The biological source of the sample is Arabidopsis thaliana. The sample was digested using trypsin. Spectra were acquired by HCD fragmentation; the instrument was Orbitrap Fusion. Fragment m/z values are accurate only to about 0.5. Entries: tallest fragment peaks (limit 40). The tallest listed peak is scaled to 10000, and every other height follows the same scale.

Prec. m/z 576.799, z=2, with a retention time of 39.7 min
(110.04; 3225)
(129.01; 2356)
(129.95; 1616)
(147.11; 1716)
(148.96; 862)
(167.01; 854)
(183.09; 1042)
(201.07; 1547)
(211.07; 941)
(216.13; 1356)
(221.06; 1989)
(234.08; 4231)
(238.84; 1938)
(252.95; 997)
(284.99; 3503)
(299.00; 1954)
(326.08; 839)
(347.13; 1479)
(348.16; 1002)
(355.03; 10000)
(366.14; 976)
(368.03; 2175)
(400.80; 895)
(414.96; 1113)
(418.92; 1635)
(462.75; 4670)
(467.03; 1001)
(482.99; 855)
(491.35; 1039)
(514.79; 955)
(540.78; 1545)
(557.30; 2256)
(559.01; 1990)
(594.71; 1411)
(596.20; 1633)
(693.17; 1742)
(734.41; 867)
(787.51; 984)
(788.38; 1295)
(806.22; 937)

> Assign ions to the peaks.
Imm-H 110.04
y1-H2O 129.01
y1 147.11
a2 201.07
b2-H2O 211.07
y2 234.08
y3 347.13
b3 366.14
y8++ 462.75
y5 557.30
b5 596.20
b6 693.17
y7 787.51
b7-H2O 788.38
b7 806.22

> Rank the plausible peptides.
EVHDDPLISK
Estimated probability: 99%

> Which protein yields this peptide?
Probable UDP-N-acetylglucosamine--peptide N-acetylglucosaminyltransferase SPINDLY (SPY, Q96301), residues 861 to 870 (not unique: other genes encoding it, 3).

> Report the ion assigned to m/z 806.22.
Ion b7 is the peak at m/z 806.22: the first 7 residues (EVHDDPL), charge 1+.

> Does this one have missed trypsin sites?
None were missed.